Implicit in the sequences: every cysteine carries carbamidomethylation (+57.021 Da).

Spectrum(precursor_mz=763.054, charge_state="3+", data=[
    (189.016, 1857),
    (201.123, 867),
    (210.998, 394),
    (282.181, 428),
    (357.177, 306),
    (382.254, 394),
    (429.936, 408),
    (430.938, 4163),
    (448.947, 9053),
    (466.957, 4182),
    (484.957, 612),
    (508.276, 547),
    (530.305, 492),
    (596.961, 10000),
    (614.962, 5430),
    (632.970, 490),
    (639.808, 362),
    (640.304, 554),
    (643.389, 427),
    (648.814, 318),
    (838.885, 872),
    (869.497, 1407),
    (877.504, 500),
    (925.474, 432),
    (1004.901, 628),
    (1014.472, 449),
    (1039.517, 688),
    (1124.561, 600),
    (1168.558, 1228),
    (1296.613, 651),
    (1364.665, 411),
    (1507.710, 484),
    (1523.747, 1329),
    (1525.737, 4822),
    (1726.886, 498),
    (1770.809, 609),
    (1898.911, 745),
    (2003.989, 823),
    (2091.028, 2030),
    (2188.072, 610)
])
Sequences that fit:
#1 VPSGGYSSINNVQDPQK[+8.0142]PEPR[+10.0083]	0.75
#2 another sequence or form	0.25
Observed mass: 2286.140 Da
Identified fragments:
| m/z | ion |
|---|---|
| 2091.028 | y19 |
| 869.497 | y7 |
| 2003.989 | y18 |
| 2188.072 | y20 |
| 508.276 | y4 |
| 1726.886 | y15 |
| 282.181 | y2 |

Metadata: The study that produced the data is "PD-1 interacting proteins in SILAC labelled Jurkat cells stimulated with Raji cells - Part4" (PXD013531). The sample material stems from Homo sapiens. Sample details: strain: Jurkat T cells with heavy-labelled Raji B cells; material: PD-1-OST affinity-purified complexes from cell lysate; extract: Strep-Tactin affinity purification. Peptides were produced with trypsin as the protease. The spectra were recorded on Orbitrap Fusion Lumos. Multiply charged fragments may be listed at their singly charged m/z, since the data were charge-deconvoluted.